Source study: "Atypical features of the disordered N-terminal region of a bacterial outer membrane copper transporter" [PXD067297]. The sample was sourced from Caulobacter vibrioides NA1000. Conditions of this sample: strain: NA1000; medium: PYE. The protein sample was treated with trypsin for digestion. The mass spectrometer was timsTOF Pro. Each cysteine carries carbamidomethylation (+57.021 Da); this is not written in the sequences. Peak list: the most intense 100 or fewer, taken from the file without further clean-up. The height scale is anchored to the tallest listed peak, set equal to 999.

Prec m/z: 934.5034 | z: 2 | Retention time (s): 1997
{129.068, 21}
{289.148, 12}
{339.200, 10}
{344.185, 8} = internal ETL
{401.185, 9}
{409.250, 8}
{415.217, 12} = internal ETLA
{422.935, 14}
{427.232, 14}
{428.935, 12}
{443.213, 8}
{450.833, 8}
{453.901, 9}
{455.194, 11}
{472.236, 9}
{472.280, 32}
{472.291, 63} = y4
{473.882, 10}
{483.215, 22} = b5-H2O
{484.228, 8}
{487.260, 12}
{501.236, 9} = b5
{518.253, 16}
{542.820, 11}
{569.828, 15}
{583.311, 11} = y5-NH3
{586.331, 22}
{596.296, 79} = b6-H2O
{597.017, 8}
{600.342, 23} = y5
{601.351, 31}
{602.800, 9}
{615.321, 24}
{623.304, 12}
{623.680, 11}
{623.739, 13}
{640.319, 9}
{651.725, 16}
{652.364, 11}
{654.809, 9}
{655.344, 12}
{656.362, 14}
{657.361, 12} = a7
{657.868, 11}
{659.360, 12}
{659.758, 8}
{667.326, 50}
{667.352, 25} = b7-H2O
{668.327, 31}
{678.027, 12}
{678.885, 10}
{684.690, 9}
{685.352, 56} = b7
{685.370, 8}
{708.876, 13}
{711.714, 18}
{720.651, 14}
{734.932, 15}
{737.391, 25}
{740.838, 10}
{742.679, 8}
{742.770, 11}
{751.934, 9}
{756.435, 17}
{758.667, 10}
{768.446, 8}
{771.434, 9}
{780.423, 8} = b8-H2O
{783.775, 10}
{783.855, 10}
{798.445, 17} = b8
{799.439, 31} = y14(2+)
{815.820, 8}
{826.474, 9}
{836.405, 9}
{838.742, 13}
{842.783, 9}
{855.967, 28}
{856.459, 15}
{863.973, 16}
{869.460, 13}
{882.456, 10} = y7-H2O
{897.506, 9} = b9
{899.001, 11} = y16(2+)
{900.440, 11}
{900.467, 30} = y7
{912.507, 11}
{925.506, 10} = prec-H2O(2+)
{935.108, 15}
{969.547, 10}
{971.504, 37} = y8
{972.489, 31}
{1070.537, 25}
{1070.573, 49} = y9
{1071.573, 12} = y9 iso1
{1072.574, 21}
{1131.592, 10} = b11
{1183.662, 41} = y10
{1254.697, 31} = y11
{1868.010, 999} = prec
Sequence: AAQETLAIVAYHQPVTR
How sure: confident
Modified residues: none
Formula: C83H134N24O25
Calculated monoisotopic mass: 1866.9952 Da
Precursor error: -1.6 ppm
Share of listed intensity explained: 61%
Backbone bonds with an ion: 11 of 16
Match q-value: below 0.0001
Taxon: Caulobacter vibrioides
Neutral mass: 1866.992 Da
Order taken from the database: A2-Q3, E4-T5, P14-R17